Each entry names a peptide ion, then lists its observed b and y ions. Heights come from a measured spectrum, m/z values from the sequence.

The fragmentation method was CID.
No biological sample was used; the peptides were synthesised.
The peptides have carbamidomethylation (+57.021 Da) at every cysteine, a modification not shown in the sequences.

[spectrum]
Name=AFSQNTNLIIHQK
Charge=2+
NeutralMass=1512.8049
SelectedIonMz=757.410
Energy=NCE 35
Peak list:
	219.113  2 <b2>
	275.171  10 <y2>
	306.145  2 <b3>
	376.245  2 <y6²⁺>
	412.230  64 <y3>
	433.266  1 <y7²⁺>
	434.203  4 <b4>
	483.790  2 <y8²⁺>
	525.314  67 <y4>
	540.812  4 <y9²⁺>
	548.246  8 <b5>
	604.841  21 <y10²⁺>
	620.328  4 <b11²⁺>
	638.398  47 <y5>
	648.357  100 <y11²⁺>
	649.294  6 <b6>
	684.357  7 <b12²⁺>
	721.891  14 <y12²⁺>
	751.482  11 <y6>
	763.337  3 <b7>
	865.525  33 <y7>
	876.421  14 <b8>
	966.573  38 <y8>
	989.505  19 <b9>
	1080.616  43 <y9>
	1102.589  22 <b10>
	1208.675  6 <y10>
	1239.648  51 <b11>
	1295.707  12 <y11>
	1367.707  9 <b12>

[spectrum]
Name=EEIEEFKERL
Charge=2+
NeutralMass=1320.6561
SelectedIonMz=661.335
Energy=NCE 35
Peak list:
	259.092  22 <b2>
	288.203  19 <y2>
	372.177  15 <b3>
	417.246  37 <y3>
	475.751  10 <y7²⁺>
	501.219  7 <b4>
	532.293  76 <y8²⁺>
	545.341  27 <y4>
	595.788  100 <b9²⁺>
	596.814  7 <y9²⁺>
	630.262  21 <b5>
	692.409  36 <y5>
	777.330  3 <b6>
	821.452  37 <y6>
	905.425  3 <b7>
	950.494  30 <y7>
	1034.468  4 <b8>
	1063.578  13 <y8>
	1190.569  1 <b9>

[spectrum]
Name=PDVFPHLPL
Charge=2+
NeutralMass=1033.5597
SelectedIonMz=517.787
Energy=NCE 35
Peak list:
	213.087  15 <b2>
	229.155  74 <y2>
	312.155  13 <b3>
	342.239  9 <y3>
	347.171  9 <b6²⁺>
	403.713  14 <b7²⁺>
	411.747  2 <y7²⁺>
	452.240  12 <b8²⁺>
	459.224  16 <b4>
	479.298  5 <y4>
	556.277  3 <b5>
	576.350  31 <y5>
	693.336  13 <b6>
	723.419  18 <y6>
	806.420  100 <b7>
	822.487  13 <y7>
	903.472  1 <b8>
	937.514  4 <y8>

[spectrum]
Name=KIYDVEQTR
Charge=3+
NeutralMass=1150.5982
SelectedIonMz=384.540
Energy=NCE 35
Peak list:
	175.119  8 <y1>
	203.128  11 <b3²⁺>
	242.186  3 <b2>
	267.138  19 <y4²⁺>
	276.167  19 <y2>
	310.176  24 <b5²⁺>
	316.672  4 <y5²⁺>
	374.185  2 <y6²⁺>
	374.697  100 <b6²⁺>
	404.225  82 <y3>
	405.250  20 <b3>
	438.727  24 <b7²⁺>
	455.717  5 <y7²⁺>
	489.251  5 <b8²⁺>
	512.259  4 <y8²⁺>
	520.277  47 <b4>
	533.268  41 <y4>
	619.345  52 <b5>
	748.388  8 <b6>

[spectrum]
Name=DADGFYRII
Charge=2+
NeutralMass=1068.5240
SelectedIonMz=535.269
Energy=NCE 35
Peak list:
	187.071  11 <b2>
	245.186  12 <y2>
	302.098  15 <b3>
	359.120  9 <b4>
	401.287  26 <y3>
	413.180  9 <b7²⁺>
	442.237  19 <y7²⁺>
	469.722  34 <b8²⁺>
	477.756  12 <y8²⁺>
	506.188  55 <b5>
	564.350  100 <y4>
	669.251  13 <b6>
	711.419  18 <y5>
	768.440  26 <y6>
	825.353  29 <b7>
	883.467  30 <y7>
	938.437  38 <b8>

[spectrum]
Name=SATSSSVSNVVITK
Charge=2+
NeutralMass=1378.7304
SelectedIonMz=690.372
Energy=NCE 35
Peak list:
	248.160  26 <y2>
	260.124  5 <b3>
	347.156  6 <b4>
	361.245  40 <y3>
	380.732  1 <y7²⁺>
	434.188  7 <b5>
	460.313  42 <y4>
	517.298  2 <y10²⁺>
	521.220  10 <b6>
	559.381  12 <y5>
	560.814  2 <y11²⁺>
	611.338  41 <y12²⁺>
	620.289  14 <b7>
	646.856  4 <y13²⁺>
	673.424  53 <y6>
	707.321  4 <b8>
	760.456  100 <y7>
	821.364  5 <b9>
	859.525  33 <y8>
	920.432  22 <b10>
	946.557  44 <y9>
	1019.500  33 <b11>
	1033.589  27 <y10>
	1120.621  15 <y11>
	1132.584  28 <b12>
	1221.668  4 <y12>
	1233.632  12 <b13>

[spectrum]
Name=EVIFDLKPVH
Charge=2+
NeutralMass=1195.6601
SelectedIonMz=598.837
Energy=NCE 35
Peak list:
	229.118  18 <b2>
	255.145  1 <y2>
	297.192  2 <y5²⁺>
	342.202  10 <b3>
	352.198  35 <y3>
	354.706  6 <y6²⁺>
	428.240  23 <y7²⁺>
	471.768  1 <b8²⁺>
	480.293  22 <y4>
	484.782  100 <y8²⁺>
	489.271  5 <b4>
	521.303  5 <b9²⁺>
	534.316  9 <y9²⁺>
	593.377  7 <y5>
	604.298  2 <b5>
	708.404  41 <y6>
	717.382  15 <b6>
	845.477  4 <b7>
	855.472  68 <y7>
	968.556  24 <y8>
	1041.598  24 <b9>

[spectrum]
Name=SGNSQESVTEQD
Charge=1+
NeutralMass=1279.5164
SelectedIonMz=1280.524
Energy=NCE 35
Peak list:
	603.237  10 <b6>
	678.294  19 <y6>
	690.269  4 <b7>
	789.337  44 <b8>
	807.337  11 <y7>
	890.385  25 <b9>
	935.395  8 <y8>
	1019.428  50 <b10>
	1022.427  5 <y9>
	1136.470  4 <y10>
	1147.486  100 <b11>
	1193.492  19 <y11>

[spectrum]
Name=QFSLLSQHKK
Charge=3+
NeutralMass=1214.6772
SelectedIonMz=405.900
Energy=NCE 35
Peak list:
	147.113  10 <y1>
	314.182  60 <y5²⁺>
	370.724  100 <y6²⁺>
	412.267  5 <y3>
	427.266  15 <y7²⁺>
	470.782  70 <y8²⁺>
	471.246  40 <b8²⁺>
	535.293  25 <b9²⁺>
	544.317  20 <y9²⁺>
	627.357  10 <y5>